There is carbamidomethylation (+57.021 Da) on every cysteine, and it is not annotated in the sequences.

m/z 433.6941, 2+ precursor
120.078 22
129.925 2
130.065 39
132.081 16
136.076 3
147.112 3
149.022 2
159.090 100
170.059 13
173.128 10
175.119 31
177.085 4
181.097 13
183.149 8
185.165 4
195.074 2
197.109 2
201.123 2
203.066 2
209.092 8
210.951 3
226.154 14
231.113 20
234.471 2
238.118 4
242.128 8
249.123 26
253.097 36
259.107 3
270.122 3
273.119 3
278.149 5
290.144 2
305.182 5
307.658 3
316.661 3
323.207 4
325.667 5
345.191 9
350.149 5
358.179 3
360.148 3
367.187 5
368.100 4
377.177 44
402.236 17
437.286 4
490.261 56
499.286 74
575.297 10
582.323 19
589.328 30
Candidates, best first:
* WT[Phospho]PPKGT 0.99
Elemental formula: C37H56N9O13P | Calculated mass: 865.3735 Da | Error: +0.1 ppm | Share of listed intensity explained: 32% | Cleavages seen: 4 of 6 | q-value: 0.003 | Neutral mass: 865.374 Da | Order taken from the database: W1-T2, G6-T7
What each peak is:
120.078 22 ?
129.925 2 ?
130.065 39 ?
132.081 16 ?
136.076 3 ?
147.112 3 ?
149.022 2 ?
159.090 100 immonium W
170.059 13 ?
173.128 10 ?
175.119 31 ?
177.085 4 y2
181.097 13 ?
183.149 8 ?
185.165 4 ?
195.074 2 ?
197.109 2 ?
201.123 2 ?
203.066 2 ?
209.092 8 ?
210.951 3 ?
226.154 14 ?
231.113 20 ?
234.471 2 ?
238.118 4 ?
242.128 8 ?
249.123 26 ?
253.097 36 ?
259.107 3 ?
270.122 3 b2-H3PO4
273.119 3 ?
278.149 5 ?
290.144 2 ?
305.182 5 y3
307.658 3 ?
316.661 3 ?
323.207 4 internal PPK
325.667 5 ?
345.191 9 ?
350.149 5 ?
358.179 3 ?
360.148 3 ?
367.187 5 ?
368.100 4 b2
377.177 44 ?
402.236 17 y4
437.286 4 ?
490.261 56 ?
499.286 74 y5
575.297 10 ?
582.323 19 y6-H3PO4
589.328 30 ?

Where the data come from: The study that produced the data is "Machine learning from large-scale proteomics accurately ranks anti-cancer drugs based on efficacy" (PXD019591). Organism: Homo sapiens. Sample details: material: cancer cell line. Proteolytic enzyme: trypsin. Measured on Q Exactive Plus.